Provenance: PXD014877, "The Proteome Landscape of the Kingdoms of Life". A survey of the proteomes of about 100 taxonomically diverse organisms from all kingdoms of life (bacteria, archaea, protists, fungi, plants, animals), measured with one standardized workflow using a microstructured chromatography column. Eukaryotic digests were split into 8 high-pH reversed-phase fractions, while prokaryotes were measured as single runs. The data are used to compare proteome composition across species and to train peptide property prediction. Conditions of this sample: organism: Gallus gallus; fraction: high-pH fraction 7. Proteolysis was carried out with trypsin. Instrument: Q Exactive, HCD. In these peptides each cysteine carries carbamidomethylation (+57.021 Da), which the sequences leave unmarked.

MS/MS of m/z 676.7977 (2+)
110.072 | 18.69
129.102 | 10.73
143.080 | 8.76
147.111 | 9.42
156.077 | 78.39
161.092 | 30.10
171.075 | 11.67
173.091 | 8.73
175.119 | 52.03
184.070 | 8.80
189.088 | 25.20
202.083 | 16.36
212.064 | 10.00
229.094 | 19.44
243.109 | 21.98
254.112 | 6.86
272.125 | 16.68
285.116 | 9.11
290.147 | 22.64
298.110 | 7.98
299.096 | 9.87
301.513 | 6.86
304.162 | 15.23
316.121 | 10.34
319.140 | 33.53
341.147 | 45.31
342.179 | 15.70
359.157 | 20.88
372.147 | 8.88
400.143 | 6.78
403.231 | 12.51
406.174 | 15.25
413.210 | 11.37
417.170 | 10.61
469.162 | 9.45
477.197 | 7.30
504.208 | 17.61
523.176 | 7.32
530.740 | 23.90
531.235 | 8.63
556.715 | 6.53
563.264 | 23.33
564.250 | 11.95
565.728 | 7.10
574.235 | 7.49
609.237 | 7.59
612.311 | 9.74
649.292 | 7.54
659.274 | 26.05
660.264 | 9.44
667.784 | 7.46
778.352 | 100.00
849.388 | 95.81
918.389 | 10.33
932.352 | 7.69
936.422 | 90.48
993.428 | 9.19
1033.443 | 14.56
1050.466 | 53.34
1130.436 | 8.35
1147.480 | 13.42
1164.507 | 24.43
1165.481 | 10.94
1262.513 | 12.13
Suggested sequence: TSNNSATNCIDR
Probability correct: 0.99
Modifications: only the fixed ones
Precursor error: +1.6 ppm
Bond coverage: 9 of 11
Observed mass: 1351.581 Da
Order taken from the database: T1-S2, T7-N8
Explained peaks: 175.119 (y1); 290.147 (y2); 403.231 (y3); 563.264 (y4); 778.352 (y6); 849.388 (y7); 936.422 (y8); 1050.466 (y9); 1164.507 (y10); 189.088 (b2); 417.170 (b4); 504.208 (b5); 1033.443 (y9-17); 1147.480 (y10-17); 171.075 (b2-18); 932.352 (b9-18); 161.092 (a2); 173.091 (internal-AT); 184.070 (internal-SN-18); 202.083 (internal-SN); 229.094 (internal-NN)